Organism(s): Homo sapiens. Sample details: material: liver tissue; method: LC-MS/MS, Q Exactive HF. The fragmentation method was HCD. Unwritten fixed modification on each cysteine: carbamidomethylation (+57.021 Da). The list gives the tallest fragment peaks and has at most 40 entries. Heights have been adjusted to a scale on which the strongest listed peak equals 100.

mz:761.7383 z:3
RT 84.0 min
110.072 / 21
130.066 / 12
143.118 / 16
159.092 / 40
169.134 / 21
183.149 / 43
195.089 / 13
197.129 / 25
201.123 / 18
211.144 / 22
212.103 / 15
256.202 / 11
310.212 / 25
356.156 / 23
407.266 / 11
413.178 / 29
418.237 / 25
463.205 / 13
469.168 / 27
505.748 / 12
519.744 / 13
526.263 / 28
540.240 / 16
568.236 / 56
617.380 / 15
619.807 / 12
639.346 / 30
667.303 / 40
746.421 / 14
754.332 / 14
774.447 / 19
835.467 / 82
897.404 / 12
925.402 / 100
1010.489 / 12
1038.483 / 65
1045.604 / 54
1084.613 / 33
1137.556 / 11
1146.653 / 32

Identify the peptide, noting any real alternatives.
SDEHVVSGNLVTPLPVILGHEA
ID confidence: very high

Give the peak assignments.
ion	m/z
immonium H	110.072
PV-28 internal	169.134
PL-28 internal	183.149
GH internal	195.089
PV internal	197.129
VT internal	201.123
PL internal	211.144
LPV internal	310.212
y3	356.156
PLPV internal	407.266
y4	413.178
y8^2	418.237
b9^2	463.205
b4	469.168
b10^2	519.744
y5	526.263
a5	540.240
b5	568.236
PVILGH internal	617.380
b12^2	619.807
y6	639.346
b6	667.303
b7	754.332
y8	835.467
a9	897.404
b9	925.402
a10	1010.489
b10	1038.483
y10	1045.604
b11	1137.556
y11	1146.653

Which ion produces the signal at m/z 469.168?
Ion b4 is the peak at m/z 469.168: the first 4 residues (SDEH), charge 1+.

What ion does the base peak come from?
Identity of m/z 925.402: b9 - the first 9 residues (SDEHVVSGN), charge 1+.